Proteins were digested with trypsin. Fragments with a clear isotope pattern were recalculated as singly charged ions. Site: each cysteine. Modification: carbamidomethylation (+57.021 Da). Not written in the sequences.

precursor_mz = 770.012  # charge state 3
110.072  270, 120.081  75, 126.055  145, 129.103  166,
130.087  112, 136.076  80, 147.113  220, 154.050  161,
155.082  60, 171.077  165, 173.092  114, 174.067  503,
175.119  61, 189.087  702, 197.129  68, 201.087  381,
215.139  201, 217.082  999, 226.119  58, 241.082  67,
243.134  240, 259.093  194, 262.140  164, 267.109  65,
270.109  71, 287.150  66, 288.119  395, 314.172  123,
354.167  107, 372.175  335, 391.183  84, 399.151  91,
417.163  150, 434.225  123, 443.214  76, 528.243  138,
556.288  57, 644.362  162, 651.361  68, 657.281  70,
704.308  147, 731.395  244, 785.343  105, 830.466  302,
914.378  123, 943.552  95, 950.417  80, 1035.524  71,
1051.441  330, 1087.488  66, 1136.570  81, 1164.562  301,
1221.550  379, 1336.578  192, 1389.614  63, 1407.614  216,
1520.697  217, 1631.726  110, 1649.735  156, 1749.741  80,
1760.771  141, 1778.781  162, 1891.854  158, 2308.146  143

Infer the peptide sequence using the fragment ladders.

The neutral mass of the precursor (m/z 770.012, 3+) is 2307.014 Da.

Take water plus a proton (19.018) as the start and read the y series from the C-terminus:
y1 147.113: +128.095 = K
y2 262.140: +115.027 = D
y3 391.183: +129.043 = E
y4 528.243: +137.060 = H
y5 657.281: +129.038 = E
y6 785.343: +128.062 = Q
y7 914.378: +129.035 = E
y8 1051.441: +137.063 = H
y10 1221.550: +170.109 = a gap that fits A + V, or G + L/I (order open)
y11 1336.578: +115.028 = D
y12 1407.614: +71.036 = A
y13 1520.697: +113.083 = L/I
y14 1649.735: +129.038 = E
y15 1778.781: +129.046 = E
y16 1891.854: +113.073 = L/I
Last y -> MH+ (whole peptide): 416.17 = a gap, left open

b series, read from the N-terminus, beginning at a proton (1.007):
b2 217.082: +216.075 = a gap that fits D + T, or E + S (order open)
b3 288.119: +71.037 = A
b4 417.163: +129.044 = E
b(n) 1087.488: +670.325 = a gap, left open

Partial sequence: <216.075>AELEELAD<170.109>HEQEHEDK. L stands for leucine or isoleucine, which have the same mass.

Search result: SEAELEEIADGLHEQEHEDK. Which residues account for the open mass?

216.075: SE, 216.075 by calculation
170.109: GL, 170.106 by calculation
Total: 2307.014 Da calculated, 2307.014 Da from the precursor.

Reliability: near certain
What each peak is:
110.07	immonium H
129.10	y1-H2O
130.09	y1-NH3
147.11	y1
173.09	int(EA-CO)
189.09	a2
201.09	int(EA)
215.14	int(EL-CO)
217.08	b2
241.08	int(EE-H2O)
243.13	int(EL)
259.09	int(EE)
262.14	y2
267.11	int(HE)
270.11	b3-H2O
288.12	b3
314.17	int(AEL)
354.17	int(ELE-H2O)
372.18	int(ELE)
391.18	y3
399.15	b4-H2O
417.16	b4
443.21	int(EAEL)
528.24	y4
657.28	y5
704.31	y12^2
785.34	y6
914.38	y7
950.42	b17-H2O^2
1051.44	y8
1087.49	b10
1221.55	y10
1336.58	y11
1389.61	y12-H2O
1407.61	y12
1520.70	y13
1631.73	y14-H2O
1649.74	y14
1760.77	y15-H2O
1778.78	y15
1891.85	y16